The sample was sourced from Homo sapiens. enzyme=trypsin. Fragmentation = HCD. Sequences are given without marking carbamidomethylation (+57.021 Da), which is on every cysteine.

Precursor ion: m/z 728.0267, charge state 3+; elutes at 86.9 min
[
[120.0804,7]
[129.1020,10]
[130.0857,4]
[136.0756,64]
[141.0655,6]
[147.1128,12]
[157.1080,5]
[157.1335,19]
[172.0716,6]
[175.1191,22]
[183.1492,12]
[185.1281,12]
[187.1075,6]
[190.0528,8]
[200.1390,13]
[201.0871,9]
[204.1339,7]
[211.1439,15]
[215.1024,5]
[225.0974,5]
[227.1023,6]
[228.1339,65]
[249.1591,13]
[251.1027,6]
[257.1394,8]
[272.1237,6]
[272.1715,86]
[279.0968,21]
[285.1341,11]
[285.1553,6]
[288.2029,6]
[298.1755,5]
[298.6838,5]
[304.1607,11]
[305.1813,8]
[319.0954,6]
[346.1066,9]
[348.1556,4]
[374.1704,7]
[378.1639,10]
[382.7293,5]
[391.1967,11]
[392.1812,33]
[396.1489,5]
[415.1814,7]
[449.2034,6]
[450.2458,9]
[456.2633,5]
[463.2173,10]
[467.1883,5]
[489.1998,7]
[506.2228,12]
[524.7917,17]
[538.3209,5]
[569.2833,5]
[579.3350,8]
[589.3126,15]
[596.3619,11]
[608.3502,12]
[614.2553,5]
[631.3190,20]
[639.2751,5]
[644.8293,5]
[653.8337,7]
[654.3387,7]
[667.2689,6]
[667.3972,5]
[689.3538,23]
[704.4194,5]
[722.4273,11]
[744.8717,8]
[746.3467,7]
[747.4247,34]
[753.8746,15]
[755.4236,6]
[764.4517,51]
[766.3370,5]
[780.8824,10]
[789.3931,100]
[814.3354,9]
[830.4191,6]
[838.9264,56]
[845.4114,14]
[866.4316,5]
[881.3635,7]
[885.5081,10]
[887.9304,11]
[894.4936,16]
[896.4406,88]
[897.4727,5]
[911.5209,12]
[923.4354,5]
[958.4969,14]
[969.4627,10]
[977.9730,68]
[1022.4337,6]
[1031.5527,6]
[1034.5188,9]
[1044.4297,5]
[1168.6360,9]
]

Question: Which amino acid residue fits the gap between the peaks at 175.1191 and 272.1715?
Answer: The gap amounts to 97.0524; the matching residue is proline (P) at residue mass 97.0528.

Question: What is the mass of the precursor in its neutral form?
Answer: 2181.058 Da, from (m/z − 1.00728) × 3.

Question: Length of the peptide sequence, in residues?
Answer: 19 residues.

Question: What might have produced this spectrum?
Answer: [Carbamyl]-ALYDVAEAEEHFPAPARPR
Match probability: 99%

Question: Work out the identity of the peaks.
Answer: 120.0804 [imm F] | 136.0756 [imm Y] | 157.1080 [y1-H2O] | 175.1191 [y1] | 187.1075 [internal-DV-CO] | 200.1390 [a2] | 201.0871 [internal-AE] | 215.1024 [internal-DV] | 228.1339 [b2] | 251.1027 [internal-YD-CO] | 257.1394 [internal-HF-CO] | 272.1237 [internal-AEA] | 272.1715 [y2] | 279.0968 [internal-YD] | 285.1341 [internal-HF] | 298.6838 [y5^2] | 378.1639 [internal-YDV] | 382.7293 [y7^2] | 391.1967 [b3] | 392.1812 [internal-LYD] | 396.1489 [internal-EEH] | 415.1814 [internal-DVAE] | 449.2034 [internal-YDVA] | 456.2633 [y8^2] | 467.1883 [internal-AEEH] | 506.2228 [b4] | 524.7917 [y9^2] | 579.3350 [y5-NH3] | 589.3126 [y10^2] | 596.3619 [y5] | 644.8293 [y11-H2O^2] | 653.8337 [y11^2] | 654.3387 [y11^2 13C] | 667.3972 [y6] | 689.3538 [y12^2] | 744.8717 [y13-H2O^2] | 747.4247 [y7-NH3] | 753.8746 [y13^2] | 764.4517 [y7] | 780.8824 [y14-NH3^2] | 789.3931 [y14^2] | 830.4191 [y15-NH3^2] | 838.9264 [y15^2] | 887.9304 [y16-NH3^2] | 894.4936 [y8-NH3] | 896.4406 [y16^2] | 911.5209 [y8] | 969.4627 [y17-NH3^2] | 977.9730 [y17^2] | 1031.5527 [y9-NH3] | 1034.5188 [y18^2]

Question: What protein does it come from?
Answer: Metabotropic glutamate receptor 5 (GRM5, P41594), residues 999 to 1017.

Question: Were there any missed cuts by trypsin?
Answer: No, none.